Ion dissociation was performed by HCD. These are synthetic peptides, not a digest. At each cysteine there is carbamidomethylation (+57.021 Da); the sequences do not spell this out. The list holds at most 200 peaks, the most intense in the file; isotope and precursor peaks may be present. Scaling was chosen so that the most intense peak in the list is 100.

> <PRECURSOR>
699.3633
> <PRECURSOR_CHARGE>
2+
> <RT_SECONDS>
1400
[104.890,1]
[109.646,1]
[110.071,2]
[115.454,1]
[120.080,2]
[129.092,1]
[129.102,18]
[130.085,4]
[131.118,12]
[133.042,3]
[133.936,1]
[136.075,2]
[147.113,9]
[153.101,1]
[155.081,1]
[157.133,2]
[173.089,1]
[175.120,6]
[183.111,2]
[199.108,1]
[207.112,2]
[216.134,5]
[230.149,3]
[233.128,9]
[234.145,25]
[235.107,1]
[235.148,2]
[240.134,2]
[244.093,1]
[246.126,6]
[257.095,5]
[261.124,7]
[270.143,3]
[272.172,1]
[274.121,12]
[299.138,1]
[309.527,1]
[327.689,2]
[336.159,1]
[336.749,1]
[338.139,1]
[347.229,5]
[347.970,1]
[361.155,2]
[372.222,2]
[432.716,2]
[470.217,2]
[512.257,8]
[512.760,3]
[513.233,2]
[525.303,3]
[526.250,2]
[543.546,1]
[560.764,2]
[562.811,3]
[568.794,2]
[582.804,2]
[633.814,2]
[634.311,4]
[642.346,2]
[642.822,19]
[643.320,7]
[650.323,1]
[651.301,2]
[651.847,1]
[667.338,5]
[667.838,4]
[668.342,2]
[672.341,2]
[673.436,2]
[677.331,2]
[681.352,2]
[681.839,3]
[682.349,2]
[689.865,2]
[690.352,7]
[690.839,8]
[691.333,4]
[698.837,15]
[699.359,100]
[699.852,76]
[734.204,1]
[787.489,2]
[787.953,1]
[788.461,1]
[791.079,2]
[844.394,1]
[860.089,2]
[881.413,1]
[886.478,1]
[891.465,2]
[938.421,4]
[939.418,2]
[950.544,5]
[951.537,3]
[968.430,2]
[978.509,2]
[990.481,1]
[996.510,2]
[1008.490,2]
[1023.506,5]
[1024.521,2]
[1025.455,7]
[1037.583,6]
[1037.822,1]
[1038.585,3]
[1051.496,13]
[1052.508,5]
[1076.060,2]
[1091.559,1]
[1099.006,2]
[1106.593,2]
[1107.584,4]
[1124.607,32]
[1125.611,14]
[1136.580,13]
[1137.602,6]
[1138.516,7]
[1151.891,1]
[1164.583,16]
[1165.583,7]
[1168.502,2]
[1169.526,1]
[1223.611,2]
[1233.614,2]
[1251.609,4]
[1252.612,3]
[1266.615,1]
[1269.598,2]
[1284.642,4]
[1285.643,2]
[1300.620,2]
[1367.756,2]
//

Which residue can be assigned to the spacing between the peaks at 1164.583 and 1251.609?
That is a gap of 87.026, so it matches serine (S) (residue mass 87.032).

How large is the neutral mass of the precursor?
Using (m/z − 1.00728) × 2, the mass is 1396.712 Da.

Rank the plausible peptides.
LCSSYNRGLISK
Confidence: 99%

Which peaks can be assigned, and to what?
mz,ion
129.102,y1-H2O
130.085,y1-NH3
133.042,imm. C(cam)
136.075,imm. Y
147.113,y1
216.134,y2-H2O
234.145,y2
235.148,y2 iso1
246.126,a2
274.121,b2
347.229,y3
361.155,b3
526.250,b9(2+)
562.811,y10(2+)
582.804,b10(2+)
633.814,y11-H2O(2+)
634.311,y11-NH3(2+)
642.822,y11(2+)
643.320,y11(2+) iso1
673.436,y6
690.352,prec-H2O(2+)
690.839,prec-NH3(2+)
787.489,y7
938.421,b8
939.418,b8 iso1
950.544,y8
1023.506,a9
1037.583,y9
1038.585,y9 iso1
1051.496,b9
1052.508,b9 iso1
1106.593,y10-H2O
1107.584,y10-NH3
1124.607,y10
1125.611,y10 iso1
1164.583,b10
1165.583,b10 iso1
1233.614,b11-H2O
1251.609,b11
1252.612,b11 iso1
1266.615,y11-H2O
1284.642,y11
1285.643,y11 iso1

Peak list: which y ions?
y1, y2, y3, y6, y7, y8, y9, y10 and y11.

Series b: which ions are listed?
b2, b3, b8, b9, b10 and b11.